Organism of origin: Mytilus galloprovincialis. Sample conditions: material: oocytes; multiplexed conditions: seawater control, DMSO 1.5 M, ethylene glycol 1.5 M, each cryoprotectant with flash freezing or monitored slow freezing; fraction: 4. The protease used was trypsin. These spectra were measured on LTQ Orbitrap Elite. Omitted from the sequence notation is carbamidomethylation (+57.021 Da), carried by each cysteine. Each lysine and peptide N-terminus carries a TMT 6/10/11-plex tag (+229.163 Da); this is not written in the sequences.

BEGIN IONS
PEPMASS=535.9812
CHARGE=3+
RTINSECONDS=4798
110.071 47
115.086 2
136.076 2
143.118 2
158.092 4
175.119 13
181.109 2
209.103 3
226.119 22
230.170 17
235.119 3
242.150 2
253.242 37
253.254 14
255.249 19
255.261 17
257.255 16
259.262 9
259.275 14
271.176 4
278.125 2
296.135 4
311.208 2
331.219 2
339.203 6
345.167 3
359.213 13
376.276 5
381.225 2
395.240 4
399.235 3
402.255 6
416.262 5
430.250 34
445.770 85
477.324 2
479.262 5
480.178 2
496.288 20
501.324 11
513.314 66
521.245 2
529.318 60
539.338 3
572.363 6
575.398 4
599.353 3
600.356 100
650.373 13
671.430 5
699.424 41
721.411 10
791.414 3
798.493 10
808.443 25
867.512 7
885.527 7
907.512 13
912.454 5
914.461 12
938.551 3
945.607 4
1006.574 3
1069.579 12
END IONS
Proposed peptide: unknown
Observed mass: 1604.922 Da